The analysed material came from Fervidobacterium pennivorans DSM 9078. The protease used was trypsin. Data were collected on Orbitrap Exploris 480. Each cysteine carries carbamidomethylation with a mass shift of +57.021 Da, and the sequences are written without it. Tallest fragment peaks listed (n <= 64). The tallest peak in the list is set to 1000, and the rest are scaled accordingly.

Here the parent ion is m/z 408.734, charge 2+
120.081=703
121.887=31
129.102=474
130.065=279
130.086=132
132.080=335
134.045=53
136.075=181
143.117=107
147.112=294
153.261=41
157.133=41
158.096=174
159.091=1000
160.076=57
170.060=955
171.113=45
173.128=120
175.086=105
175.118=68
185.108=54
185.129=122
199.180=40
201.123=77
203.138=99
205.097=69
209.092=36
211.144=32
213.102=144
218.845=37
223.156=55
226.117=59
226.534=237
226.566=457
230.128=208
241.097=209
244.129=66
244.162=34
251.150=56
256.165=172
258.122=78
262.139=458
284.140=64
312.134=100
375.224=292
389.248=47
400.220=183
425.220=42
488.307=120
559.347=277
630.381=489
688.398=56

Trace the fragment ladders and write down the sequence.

Precursor neutral mass is 815.453 Da (m/z 408.734, charge state 2+).

y series read C-terminus first; origin at water plus a proton (19.018):
y1 147.112: +128.094 = K
y2 262.139: +115.027 = D
y3 375.224: +113.085 = L/I
y4 488.307: +113.083 = L/I
y5 559.347: +71.040 = A
y6 630.381: +71.034 = A
Interval from the last y ion to the full peptide (MH+): 186.08 = W

Peptide match WAAILDK; calc. mass 815.454 Da. The ladders do not distinguish L from I.

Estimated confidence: 99%
Peaks accounted for:
129.10 → y1-H2O
130.09 → y1-NH3
147.11 → y1
159.09 → imm. W
230.13 → a2
244.13 → y2-H2O
256.17 → internal AAI
258.12 → b2
262.14 → y2
375.22 → y3
400.22 → prec-NH3++
488.31 → y4
559.35 → y5
630.38 → y6